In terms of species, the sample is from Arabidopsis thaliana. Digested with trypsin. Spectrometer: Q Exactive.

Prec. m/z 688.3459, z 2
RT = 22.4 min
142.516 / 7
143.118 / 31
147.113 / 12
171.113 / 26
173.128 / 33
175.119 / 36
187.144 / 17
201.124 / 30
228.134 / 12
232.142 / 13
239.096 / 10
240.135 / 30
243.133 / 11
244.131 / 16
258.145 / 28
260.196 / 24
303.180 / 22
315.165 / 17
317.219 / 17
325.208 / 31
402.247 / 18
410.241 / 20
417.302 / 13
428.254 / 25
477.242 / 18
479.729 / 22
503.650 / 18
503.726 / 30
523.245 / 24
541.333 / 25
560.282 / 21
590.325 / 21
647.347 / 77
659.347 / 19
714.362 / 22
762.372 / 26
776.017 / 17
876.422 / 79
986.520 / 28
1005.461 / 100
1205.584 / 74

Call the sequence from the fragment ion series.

Precursor: m/z 688.3459; charge: 2+; neutral mass: 1374.677 Da.

y series, reading in from the C-terminus, initial value water plus a proton (19.018):
y1 175.119: +156.101 = R
y2 303.180: +128.061 = Q
y3 402.247: +99.067 = V
y5 590.325: +188.078 = tentatively G + M, or S + T, order unknown
y6 647.347: +57.022 = G
y7 762.372: +115.025 = D
y8 876.422: +114.050 = N
y9 1005.461: +129.039 = E
y11 1205.584: +200.123 = tentatively L/I + S, or T + V, order unknown
Delta mass, final y ion to intact peptide (MH+): 170.10 = tentatively A + V, or G + L/I, order unknown

Here is the b series, read from the N-terminus and starting from a proton (1.007):
b2 171.113: +170.106 = tentatively A + V, or G + L/I, order unknown
b3 258.145: +87.032 = S

Across the two ladders, b 258.145 to the complement of y 1005.461: 113.09 = L/I

From these steps alone: [170.106 Da]SLENDG[188.078 Da]VQR. Mass does not tell L from I, so L stands for either.

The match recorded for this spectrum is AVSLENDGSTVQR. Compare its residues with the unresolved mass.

The gap of 170.106 is AV, calculated 170.106.
The gap of 188.078 is ST, calculated 188.080.
Its calculated mass is 1374.674 Da, and the precursor gives 1374.677.

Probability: 99%
Peak annotations: 175.12 [y1] | 303.18 [y2] | 402.25 [y3] | 590.33 [y5] | 647.35 [y6] | 762.37 [y7] | 876.42 [y8] | 1005.46 [y9] | 1205.58 [y11] | 171.11 [b2] | 258.15 [b3] | 240.14 [b3-H2O] | 143.12 [a2] | 173.13 [int. SL-CO] | 201.12 [int. SL] | 228.13 [int. VQ] | 243.13 [int. LE]